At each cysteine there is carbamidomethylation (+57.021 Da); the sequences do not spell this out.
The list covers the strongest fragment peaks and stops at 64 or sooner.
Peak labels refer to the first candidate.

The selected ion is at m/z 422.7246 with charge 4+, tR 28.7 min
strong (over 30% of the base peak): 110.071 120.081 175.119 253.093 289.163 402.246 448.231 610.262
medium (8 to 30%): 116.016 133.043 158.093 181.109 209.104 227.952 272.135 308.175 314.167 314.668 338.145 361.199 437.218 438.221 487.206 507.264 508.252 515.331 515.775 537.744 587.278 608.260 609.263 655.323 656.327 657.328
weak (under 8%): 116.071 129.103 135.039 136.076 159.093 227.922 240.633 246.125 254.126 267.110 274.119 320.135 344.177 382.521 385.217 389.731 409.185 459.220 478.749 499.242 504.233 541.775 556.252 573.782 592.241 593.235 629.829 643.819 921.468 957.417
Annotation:
m/z 110.071: H immonium
m/z 133.043: C(cam) immonium
m/z 158.093: y1-NH3
m/z 175.119: y1
m/z 253.093: b2
m/z 272.135: y3-NH3
m/z 289.163: y3
m/z 385.217: y4-NH3
m/z 402.246: y4
m/z 478.749: b8^2
m/z 487.206: b4
m/z 507.264: b9^2
m/z 515.331: y5
m/z 587.278: b10^2
m/z 643.819: b11^2
Rank 1: HDPHKLVEGCLIGGR
Match probability: 99%
Modifications: only the fixed ones
Elemental formula: C72H118N24O21S
Calculated monoisotopic mass: 1686.8624 Da
Share of listed intensity explained: 45%
Bond coverage: 8 of 14
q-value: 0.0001
From protein: NADH dehydrogenase [ubiquinone] flavoprotein 1, mitochondrial (Ndufv1, G5BTW5)
Residues: 134-148
Taxon: Heterocephalus glaber
Precursor neutral mass: 1686.869 Da
Order not shown by the fragments: H1-D2, P3-H4, K5-E8
Further peaks fit a co-eluting peptide: VAHEAFCSWR, charge 3, m/z 421.53; its peaks: y2 361.199, b4 437.218, y3 448.231, b5 508.252, y4 608.260, b6 655.323

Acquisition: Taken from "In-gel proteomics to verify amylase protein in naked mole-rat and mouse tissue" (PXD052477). Organisms in this study: Mus musculus and Heterocephalus glaber. Protein digestion was performed with trypsin. MS/MS on Orbitrap Exploris 480, fragmentation by HCD.